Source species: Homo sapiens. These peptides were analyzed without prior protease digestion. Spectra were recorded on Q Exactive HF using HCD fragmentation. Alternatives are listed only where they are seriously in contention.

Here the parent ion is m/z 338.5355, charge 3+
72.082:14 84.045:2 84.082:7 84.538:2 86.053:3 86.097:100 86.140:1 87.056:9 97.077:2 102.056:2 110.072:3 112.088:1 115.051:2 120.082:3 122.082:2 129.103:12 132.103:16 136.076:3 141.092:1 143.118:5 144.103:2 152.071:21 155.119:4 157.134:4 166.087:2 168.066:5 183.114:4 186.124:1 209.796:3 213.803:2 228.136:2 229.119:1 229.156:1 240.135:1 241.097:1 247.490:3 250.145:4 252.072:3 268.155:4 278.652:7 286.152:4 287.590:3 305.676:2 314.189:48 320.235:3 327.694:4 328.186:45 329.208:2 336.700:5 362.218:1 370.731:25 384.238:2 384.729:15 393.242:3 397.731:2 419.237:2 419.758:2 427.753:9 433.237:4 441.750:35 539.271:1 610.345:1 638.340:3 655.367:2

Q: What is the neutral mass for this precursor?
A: Taking the proton mass 1.00728 off the m/z and then multiplying by 3 gives 1012.585 Da.

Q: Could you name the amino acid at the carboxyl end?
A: L/I, that is, leucine or isoleucine.

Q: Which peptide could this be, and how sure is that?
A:
#1 RERGGVINL (confidence 0.99)

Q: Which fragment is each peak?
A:
132.103  y1
286.152  b2
250.145  b4^2
278.652  b5^2
655.367  b6
328.186  b6^2
384.729  b7^2
441.750  b8^2
228.136  y2-18
229.119  y2-17
539.271  b5-17
638.340  b6-17
433.237  b8-17^2
115.051  int(GG)
72.082  imm(V)
84.045  imm(E-18)
86.097  imm(L/I)
87.056  imm(N)
102.056  imm(E)
112.088  imm(R-17)

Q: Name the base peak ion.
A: The m/z 86.097 peak is imm(L/I), meaning the immonium ion of leucine or isoleucine.

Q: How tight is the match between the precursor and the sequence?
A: We calculate m/z 338.5332, so the error is +6.8 ppm.

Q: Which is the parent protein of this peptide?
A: tRNA (adenine(58)-N(1))-methyltransferase non-catalytic subunit TRM6 (TRMT6, Q9UJA5), residues 415 to 423.